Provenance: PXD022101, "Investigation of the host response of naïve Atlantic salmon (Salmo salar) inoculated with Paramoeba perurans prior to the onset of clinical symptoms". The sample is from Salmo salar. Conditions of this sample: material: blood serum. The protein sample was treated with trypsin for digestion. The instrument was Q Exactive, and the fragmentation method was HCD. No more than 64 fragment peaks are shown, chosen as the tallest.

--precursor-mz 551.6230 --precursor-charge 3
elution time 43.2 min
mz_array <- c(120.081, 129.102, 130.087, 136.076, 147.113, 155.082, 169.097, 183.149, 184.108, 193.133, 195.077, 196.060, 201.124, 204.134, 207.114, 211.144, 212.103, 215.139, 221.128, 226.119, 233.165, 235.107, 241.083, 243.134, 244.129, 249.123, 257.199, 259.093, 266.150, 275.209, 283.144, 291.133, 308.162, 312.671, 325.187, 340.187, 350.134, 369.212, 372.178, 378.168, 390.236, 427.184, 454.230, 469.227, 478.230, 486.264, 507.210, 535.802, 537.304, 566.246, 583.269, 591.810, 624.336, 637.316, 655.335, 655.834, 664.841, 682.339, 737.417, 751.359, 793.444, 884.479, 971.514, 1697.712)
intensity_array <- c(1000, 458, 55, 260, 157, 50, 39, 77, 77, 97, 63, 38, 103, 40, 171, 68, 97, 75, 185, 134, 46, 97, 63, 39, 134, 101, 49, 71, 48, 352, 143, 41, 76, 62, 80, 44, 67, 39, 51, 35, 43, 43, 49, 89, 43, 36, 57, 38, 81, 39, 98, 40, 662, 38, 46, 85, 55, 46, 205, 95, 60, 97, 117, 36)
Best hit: NPLEEVSFISFDKK (confident, 99%)
Elemental formula: C76H117N17O24
Bonds covered: 12 of 13
Protein: C3/C5 convertase (LOC106563698, A0A1S3L2E5)
Taxon: Salmo salar
Precursor neutral mass: 1651.847 Da
Residues the ladder does not order: N1-P2
Matched peaks: 120.081 -> immonium F, 129.102 -> y1-H2O, 130.087 -> y1-NH3, 147.113 -> y1, 183.149 -> internal PL-CO, 184.108 -> a2, 195.077 -> b2-NH3, 201.124 -> internal IS, 207.114 -> internal SF-CO, 211.144 -> internal PL, 212.103 -> b2, 215.139 -> internal LE-CO, 235.107 -> internal SF, 241.083 -> internal EE-H2O, 243.134 -> internal LE, 244.129 -> internal DK, 257.199 -> y2-H2O, 259.093 -> internal EE, 275.209 -> y2, 308.162 -> b3-NH3, 312.671 -> y5 2+, 325.187 -> b3, 340.187 -> internal PLE, 350.134 -> internal SFD, 369.212 -> y6 2+, 372.178 -> internal LEE, 390.236 -> y3, 454.230 -> b4, 469.227 -> internal PLEE, 478.230 -> internal SFDK, 486.264 -> y8 2+, 535.802 -> y9 2+, 537.304 -> y4, 566.246 -> b5-NH3, 583.269 -> b5, 591.810 -> y10-NH3 2+, 624.336 -> y5, 655.335 -> internal PLEEVS, 655.834 -> y11-H2O 2+, 664.841 -> y11 2+, 682.339 -> b6, 737.417 -> y6, 751.359 -> b7-H2O, 884.479 -> y7, 971.514 -> y8